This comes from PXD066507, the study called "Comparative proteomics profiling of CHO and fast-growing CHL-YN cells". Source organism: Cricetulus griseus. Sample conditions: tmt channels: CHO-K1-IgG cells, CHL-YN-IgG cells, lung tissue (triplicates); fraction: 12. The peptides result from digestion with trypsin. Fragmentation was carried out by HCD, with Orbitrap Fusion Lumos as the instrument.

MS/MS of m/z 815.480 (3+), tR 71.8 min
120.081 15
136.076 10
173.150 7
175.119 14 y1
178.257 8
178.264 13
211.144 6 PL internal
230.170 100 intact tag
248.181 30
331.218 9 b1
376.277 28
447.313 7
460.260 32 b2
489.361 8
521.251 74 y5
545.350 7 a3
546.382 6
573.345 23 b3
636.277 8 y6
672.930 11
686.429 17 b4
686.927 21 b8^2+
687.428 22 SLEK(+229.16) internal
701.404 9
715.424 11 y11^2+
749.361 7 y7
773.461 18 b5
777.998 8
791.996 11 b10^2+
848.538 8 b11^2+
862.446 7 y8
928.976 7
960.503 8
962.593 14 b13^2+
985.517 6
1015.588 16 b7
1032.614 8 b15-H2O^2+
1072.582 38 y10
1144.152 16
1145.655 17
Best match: (+229.16)-TEILSLEK(+229.16)PLLLDTGMGR (0.99)
Mods: a TMT 6/10/11-plex tag on the N-terminus and a TMT 6/10/11-plex tag on K8 | Chemical formula: C103[13C]8H192N24[15N]2O32S | Cleavages seen: 12 of 17 | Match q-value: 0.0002 | Precursor neutral mass: 2443.418 Da | Order not fixed by the main ion series: L6-E7, P9-L10, T14-G17